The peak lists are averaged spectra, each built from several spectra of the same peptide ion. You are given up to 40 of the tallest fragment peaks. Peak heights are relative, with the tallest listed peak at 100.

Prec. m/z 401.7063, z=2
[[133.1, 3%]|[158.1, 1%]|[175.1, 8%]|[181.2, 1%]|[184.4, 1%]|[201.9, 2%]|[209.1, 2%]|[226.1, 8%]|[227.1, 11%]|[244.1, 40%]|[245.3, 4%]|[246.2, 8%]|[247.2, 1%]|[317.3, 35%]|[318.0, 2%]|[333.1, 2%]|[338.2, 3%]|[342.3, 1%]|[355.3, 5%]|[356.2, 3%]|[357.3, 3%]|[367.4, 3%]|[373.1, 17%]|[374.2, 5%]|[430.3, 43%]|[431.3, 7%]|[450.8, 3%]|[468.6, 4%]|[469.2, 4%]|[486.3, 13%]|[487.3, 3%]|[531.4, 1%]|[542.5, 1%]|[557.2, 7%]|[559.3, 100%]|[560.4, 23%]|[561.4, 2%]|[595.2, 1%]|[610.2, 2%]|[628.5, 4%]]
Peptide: DQELAAR
Est. probability: 99%
Modifications: none; Theoretical neutral mass: 801.3981 Da; Protein match: Beta-barrel assembly-enhancing protease (bepA, P66948); Protein positions: 427-433
Peak identities:
[[133.1, 3%] [?]|[158.1, 1%] [?]|[175.1, 8%] [y1]|[181.2, 1%] [?]|[184.4, 1%] [?]|[201.9, 2%] [?]|[209.1, 2%] [?]|[226.1, 8%] [b2-H2O]|[227.1, 11%] [b2-NH3]|[244.1, 40%] [b2]|[245.3, 4%] [?]|[246.2, 8%] [y2]|[247.2, 1%] [?]|[317.3, 35%] [y3]|[318.0, 2%] [?]|[333.1, 2%] [?]|[338.2, 3%] [?]|[342.3, 1%] [?]|[355.3, 5%] [?]|[356.2, 3%] [?]|[357.3, 3%] [?]|[367.4, 3%] [?]|[373.1, 17%] [b3]|[374.2, 5%] [b3 13C]|[430.3, 43%] [y4]|[431.3, 7%] [y4 13C]|[450.8, 3%] [?]|[468.6, 4%] [?]|[469.2, 4%] [b4-NH3]|[486.3, 13%] [b4]|[487.3, 3%] [b4 13C]|[531.4, 1%] [?]|[542.5, 1%] [?]|[557.2, 7%] [b5]|[559.3, 100%] [y5]|[560.4, 23%] [y5 13C]|[561.4, 2%] [?]|[595.2, 1%] [?]|[610.2, 2%] [?]|[628.5, 4%] [?]]

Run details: The material is from Escherichia coli. The fragments were produced by CID. MS2 resolution: low (0.5 m/z tolerance).